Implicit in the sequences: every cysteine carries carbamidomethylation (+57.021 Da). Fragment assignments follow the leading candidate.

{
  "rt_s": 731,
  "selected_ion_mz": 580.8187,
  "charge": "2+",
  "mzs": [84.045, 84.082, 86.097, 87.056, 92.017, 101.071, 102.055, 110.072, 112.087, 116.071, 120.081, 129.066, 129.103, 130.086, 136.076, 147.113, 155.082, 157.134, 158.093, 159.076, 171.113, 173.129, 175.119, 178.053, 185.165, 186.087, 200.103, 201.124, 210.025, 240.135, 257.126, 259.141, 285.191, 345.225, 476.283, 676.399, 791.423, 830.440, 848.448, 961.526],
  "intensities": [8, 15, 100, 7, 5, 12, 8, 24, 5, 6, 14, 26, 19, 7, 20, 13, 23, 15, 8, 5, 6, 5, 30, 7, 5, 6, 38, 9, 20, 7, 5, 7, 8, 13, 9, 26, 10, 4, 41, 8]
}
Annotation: 86.10 Imm-L/I; 848.45 y8; 200.10 b3; 175.12 y1; 676.40 y6; 129.07 b2; 101.07 a2; 791.42 y7; 476.28 y4; 201.12 internal SI; 158.09 y1-NH3; 961.53 y9; 259.14 y2-NH3; 171.11 internal LG; 173.13 internal SI-CO; 112.09 Imm-R-NH3; 830.44 y8-H2O
Possible identities:
* AGALGDSITVTR, confident, 99%
Modifications: none; Intensity explained: 57%; Backbone bonds with an ion: 7 of 11; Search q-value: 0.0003; Neutral mass: 1159.623 Da; Residues whose order the peaks leave open: A1-G2, S7-I8, T9-T11

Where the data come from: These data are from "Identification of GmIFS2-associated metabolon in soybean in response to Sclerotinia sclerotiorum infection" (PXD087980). Derived from Glycine max. Stem protein extract; anti-GFP magnetic bead co-IP; on-bead trypsin digestion; HLB cleanup; Easy-nLC 1000 C18 nano-LC, 150 min gradient; Q Exactive top-10 DDA, m/z 300–2000. The sample: strain: Williams 82; material: stem; genotype: GmIFS2-YFP transgenic; treatment: Sclerotinia sclerotiorum infection; extract: anti-GFP co-immunoprecipitation. The sample was digested using trypsin. What were the spectra measured on? Q Exactive.